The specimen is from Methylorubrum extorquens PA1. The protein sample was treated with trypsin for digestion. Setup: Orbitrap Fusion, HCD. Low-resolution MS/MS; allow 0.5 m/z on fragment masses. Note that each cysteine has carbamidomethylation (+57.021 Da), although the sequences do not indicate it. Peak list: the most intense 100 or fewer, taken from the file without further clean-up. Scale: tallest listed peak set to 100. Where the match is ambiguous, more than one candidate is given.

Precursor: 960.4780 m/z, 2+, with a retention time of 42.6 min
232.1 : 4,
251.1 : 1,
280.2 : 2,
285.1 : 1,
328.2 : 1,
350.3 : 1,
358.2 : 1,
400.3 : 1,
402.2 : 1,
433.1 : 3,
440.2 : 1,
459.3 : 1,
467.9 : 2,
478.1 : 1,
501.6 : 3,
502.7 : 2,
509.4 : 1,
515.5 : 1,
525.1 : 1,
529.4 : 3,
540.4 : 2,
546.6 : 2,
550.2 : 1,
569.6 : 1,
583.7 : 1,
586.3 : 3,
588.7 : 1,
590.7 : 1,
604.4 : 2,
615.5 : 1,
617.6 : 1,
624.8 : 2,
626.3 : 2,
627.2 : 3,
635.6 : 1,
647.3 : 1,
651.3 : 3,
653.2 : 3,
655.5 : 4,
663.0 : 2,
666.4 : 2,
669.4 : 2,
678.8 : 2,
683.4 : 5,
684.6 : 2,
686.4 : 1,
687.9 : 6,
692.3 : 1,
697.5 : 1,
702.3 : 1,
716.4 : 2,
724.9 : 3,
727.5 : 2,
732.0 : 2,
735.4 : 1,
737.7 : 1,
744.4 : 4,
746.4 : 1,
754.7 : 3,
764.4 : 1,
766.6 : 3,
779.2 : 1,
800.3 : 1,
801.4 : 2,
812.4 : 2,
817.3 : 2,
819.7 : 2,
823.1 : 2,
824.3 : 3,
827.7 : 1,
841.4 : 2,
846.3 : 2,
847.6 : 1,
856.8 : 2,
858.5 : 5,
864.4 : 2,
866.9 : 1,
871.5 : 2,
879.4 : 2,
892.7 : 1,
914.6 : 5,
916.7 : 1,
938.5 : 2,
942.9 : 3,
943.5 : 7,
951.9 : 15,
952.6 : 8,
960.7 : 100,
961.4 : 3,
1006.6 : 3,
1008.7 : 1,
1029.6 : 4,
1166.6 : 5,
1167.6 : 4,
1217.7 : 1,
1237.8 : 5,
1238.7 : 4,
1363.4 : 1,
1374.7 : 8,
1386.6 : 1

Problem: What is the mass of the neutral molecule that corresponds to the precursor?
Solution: First m/z − 1.00728, then × 2: 1918.941 Da.

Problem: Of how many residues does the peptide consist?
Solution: Residue count: 17.

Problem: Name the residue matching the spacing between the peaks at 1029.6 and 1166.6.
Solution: For a gap of 137.0, the match is histidine (H), with residue mass 137.1.

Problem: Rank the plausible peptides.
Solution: GFNNIHAHDLNEVNLGR
Reliability: very strong

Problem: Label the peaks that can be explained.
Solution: 232.1 -> y2, 328.2 -> y3-NH3, 433.1 -> b4, 459.3 -> y4, 515.5 -> y9^2+, 529.4 -> b5-NH3, 540.4 -> y5-H2O, 655.5 -> a6, 666.4 -> b6-NH3, 669.4 -> y6-H2O, 683.4 -> b6, 687.9 -> y12^2+, 801.4 -> y7, 858.5 -> y15^2+, 914.6 -> y8, 951.9 -> precursor-H2O^2+, 1006.6 -> b9, 1029.6 -> y9, 1166.6 -> y10, 1167.6 -> y10 iso1, 1237.8 -> y11, 1238.7 -> y11 iso1, 1374.7 -> y12